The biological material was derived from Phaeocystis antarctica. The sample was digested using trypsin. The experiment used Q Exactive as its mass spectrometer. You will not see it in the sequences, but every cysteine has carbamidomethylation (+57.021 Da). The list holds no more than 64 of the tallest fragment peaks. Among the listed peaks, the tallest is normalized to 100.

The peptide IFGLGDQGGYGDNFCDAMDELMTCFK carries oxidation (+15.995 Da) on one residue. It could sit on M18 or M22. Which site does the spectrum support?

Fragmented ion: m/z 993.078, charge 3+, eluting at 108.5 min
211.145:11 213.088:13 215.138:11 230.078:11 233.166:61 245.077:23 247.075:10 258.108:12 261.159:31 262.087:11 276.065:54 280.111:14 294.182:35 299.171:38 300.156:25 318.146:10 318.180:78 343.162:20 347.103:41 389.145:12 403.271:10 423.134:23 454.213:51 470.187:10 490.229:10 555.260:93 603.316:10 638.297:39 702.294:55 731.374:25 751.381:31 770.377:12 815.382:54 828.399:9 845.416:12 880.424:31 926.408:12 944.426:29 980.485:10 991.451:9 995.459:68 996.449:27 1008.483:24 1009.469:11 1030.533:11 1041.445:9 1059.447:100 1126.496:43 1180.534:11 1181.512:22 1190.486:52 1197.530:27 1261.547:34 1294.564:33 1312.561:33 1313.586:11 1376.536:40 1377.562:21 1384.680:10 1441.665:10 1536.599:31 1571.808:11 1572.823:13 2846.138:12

Site = M22; peptide = IFGLGDQGGYGDNFCDAMDELM[+15.9949]TCFK. The evidence from y5 at 702.294, y6 at 815.382 and y8 at 1059.447 fits M22 and not M18.

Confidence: 0.99
Ions assigned: DN internal = 230.078; a2 = 233.166; DE internal = 245.077; MD internal = 247.075; b2 = 261.159; TC internal = 262.087; CD internal = 276.065; y2 = 294.182; b3 = 318.180; GLGD internal = 343.162; CDA internal = 347.103; FCD internal = 423.134; y3 = 454.213; y4 = 555.260; b6 = 603.316; y5-CH4SO = 638.297; y5 = 702.294; b7 = 731.374; y6-CH4SO = 751.381; b8-H2O = 770.377; y6 = 815.382; b9-NH3 = 828.399; b9 = 845.416; y7-CH4SO = 880.424; y7-H2O = 926.408; y7 = 944.426; a10 = 980.485; b10-NH3 = 991.451; b10 = 1008.483; y8-H2O = 1041.445; y8 = 1059.447; y9-CH4SO = 1126.496; b12 = 1180.534; y9 = 1190.486; y10-CH4SO = 1197.530; y10 = 1261.547; b13 = 1294.564; y11-CH4SO = 1312.561; y11 = 1376.536; b14 = 1441.665; y12 = 1536.599; y25-H2O = 2846.138